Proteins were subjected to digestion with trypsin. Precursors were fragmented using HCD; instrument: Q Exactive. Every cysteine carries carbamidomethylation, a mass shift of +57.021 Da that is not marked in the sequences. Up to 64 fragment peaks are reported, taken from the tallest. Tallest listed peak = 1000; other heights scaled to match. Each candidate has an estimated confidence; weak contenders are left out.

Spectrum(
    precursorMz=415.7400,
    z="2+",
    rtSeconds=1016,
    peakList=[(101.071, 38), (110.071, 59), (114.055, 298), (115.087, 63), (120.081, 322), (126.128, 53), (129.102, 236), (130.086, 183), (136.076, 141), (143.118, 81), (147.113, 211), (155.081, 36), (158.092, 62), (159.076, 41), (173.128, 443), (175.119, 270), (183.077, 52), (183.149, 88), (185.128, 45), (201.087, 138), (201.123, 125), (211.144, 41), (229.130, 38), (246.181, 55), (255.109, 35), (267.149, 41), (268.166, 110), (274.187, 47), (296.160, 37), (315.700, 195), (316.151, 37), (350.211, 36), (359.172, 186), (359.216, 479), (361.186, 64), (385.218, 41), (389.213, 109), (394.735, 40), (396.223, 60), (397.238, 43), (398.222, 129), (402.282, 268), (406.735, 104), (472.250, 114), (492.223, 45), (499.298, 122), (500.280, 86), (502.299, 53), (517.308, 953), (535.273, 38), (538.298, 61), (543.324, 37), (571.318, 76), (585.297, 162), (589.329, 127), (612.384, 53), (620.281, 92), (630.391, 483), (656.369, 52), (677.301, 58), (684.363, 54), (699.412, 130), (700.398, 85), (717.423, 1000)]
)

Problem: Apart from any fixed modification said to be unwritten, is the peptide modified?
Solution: Yes. On the peptide: acetylation on the N-terminus.

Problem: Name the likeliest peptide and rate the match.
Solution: [Acetyl]-ASLDRVK
Conf.: very high

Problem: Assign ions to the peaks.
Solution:
- 114.055: b1
- 129.102: y1-H2O
- 130.086: y1-NH3
- 147.113: y1
- 173.128: int(SL-CO)
- 183.077: b2-H2O
- 201.087: b2
- 201.123: int(SL)
- 246.181: y2
- 296.160: b3-H2O
- 315.700: y5++
- 316.151: int(SLD)
- 350.211: y6-H2O++
- 359.216: y6++
- 385.218: int(LDR)
- 402.282: y3
- 406.735: precursor-H2O++
- 472.250: int(SLDR)
- 499.298: y4-H2O
- 500.280: y4-NH3
- 517.308: y4
- 585.297: b5
- 612.384: y5-H2O
- 630.391: y5
- 656.369: a6
- 684.363: b6
- 699.412: y6-H2O
- 700.398: y6-NH3
- 717.423: y6

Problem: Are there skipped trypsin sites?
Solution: No cut occurred after R5, so the count is 1.